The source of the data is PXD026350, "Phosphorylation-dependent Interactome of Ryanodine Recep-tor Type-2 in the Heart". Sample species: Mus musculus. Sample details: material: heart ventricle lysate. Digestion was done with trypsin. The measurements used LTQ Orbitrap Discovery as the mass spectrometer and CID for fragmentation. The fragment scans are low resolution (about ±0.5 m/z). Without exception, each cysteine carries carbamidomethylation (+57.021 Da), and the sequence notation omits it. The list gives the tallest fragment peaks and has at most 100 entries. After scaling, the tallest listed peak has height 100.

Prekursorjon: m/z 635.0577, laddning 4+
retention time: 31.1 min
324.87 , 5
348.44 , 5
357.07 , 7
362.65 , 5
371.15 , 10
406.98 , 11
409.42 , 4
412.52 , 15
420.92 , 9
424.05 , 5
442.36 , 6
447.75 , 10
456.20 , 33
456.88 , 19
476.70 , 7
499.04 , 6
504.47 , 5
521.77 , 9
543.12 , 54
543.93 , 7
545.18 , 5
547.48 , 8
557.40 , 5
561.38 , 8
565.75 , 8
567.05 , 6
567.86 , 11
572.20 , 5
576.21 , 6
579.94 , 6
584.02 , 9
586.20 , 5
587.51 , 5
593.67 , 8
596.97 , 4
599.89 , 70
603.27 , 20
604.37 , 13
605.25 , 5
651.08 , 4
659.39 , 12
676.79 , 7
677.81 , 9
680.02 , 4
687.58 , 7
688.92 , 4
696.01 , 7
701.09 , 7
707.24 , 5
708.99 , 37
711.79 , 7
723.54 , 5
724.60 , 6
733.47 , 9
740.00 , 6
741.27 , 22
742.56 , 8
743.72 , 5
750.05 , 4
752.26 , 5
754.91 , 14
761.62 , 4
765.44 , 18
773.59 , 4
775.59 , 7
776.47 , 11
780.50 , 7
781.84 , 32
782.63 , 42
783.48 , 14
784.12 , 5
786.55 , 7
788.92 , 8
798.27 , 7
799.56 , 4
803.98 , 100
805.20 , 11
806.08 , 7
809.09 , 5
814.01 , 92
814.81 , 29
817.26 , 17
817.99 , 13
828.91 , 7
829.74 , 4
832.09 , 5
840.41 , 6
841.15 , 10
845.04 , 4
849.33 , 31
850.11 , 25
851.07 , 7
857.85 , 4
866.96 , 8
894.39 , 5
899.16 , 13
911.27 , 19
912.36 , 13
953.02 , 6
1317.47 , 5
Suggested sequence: KFAQEHVAPLVSSM[Oxidation]DENSKM[Oxidation]EK
Chance of being right: 0.99
Modifications: oxidation on M14 and oxidation on M20 | Calculated mass: 2536.1938 Da | Protein match: Short/branched chain specific acyl-CoA dehydrogenase, mitochondrial (Acadsb, Q9DBL1) | Taxon: Mus musculus | Order taken from the database: F2-H6, S12-D15, N17-K22
Identified fragments:
371.15	b6^2+
420.92	b7^2+
456.20	b8^2+
543.12	y14^3+
586.20	b5-H2O
599.89	y16^3+
659.39	y11^2+
708.99	y12^2+
741.27	b6
752.26	y6
754.91	y20^3+ or b20^3+
765.44	y13^2+
803.98	y21^3+
814.01	y14^2+
828.91	b15^2+
840.41	b7
849.33	y15^2+
894.39	b8-NH3
899.16	y16^2+
911.27	b8
912.36	b8 isotope
1317.47	y11